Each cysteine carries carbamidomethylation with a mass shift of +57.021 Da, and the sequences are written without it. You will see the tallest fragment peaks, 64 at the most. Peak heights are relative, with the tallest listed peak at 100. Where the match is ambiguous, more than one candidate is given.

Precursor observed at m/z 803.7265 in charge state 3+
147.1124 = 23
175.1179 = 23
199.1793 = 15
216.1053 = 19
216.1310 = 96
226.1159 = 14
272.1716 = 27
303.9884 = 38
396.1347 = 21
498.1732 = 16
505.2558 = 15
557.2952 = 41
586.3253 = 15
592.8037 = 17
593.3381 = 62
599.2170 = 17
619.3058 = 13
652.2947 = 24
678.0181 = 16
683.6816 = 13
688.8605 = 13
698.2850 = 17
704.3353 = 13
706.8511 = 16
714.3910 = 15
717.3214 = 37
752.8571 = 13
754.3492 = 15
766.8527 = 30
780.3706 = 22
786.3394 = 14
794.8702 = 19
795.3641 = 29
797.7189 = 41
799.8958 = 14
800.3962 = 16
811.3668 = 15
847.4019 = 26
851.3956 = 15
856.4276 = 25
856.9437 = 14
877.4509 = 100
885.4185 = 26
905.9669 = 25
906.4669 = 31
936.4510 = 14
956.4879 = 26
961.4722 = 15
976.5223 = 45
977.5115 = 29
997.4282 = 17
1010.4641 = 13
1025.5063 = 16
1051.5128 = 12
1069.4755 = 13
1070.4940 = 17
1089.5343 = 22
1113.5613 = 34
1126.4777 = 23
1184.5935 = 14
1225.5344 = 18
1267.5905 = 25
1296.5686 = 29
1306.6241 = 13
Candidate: ACEHTVLADEVAHVYQSNLPR
Chance of being right: 99%
Monoisotopic mass: 2408.1543 Da; Precursor error: +1.4 ppm; Intensity explained: 52%; Bond coverage: 16 of 20; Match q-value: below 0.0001; Observed mass: 2408.158 Da
Ions assigned: 175.1179 (y1), 272.1716 (y2), 498.1732 (b4), 557.2952 (y9++), 586.3253 (y5), 592.8037 (y10++), 599.2170 (b5), 683.6816 (y18+++), 698.2850 (b6), 706.8511 (y12++), 714.3910 (y6), 717.3214 (b13++), 766.8527 (b14++), 797.7189 (precursor-H2O+++), 799.8958 (y14++), 800.3962 (y14++ iso1), 811.3668 (b7), 856.4276 (y15++), 877.4509 (y7), 905.9669 (y16++), 906.4669 (y16++ iso1), 956.4879 (y17++), 976.5223 (y8), 997.4282 (b9), 1069.4755 (b19++), 1089.5343 (y19++), 1113.5613 (y9), 1126.4777 (b10), 1184.5935 (y10), 1225.5344 (b11), 1296.5686 (b12)

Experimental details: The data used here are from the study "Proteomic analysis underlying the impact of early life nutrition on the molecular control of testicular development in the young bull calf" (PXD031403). Source species: Bos taurus. Sample details: material: testes parenchyma. The digestion used trypsin. Tandem mass spectra were obtained on Q Exactive by means of HCD fragmentation.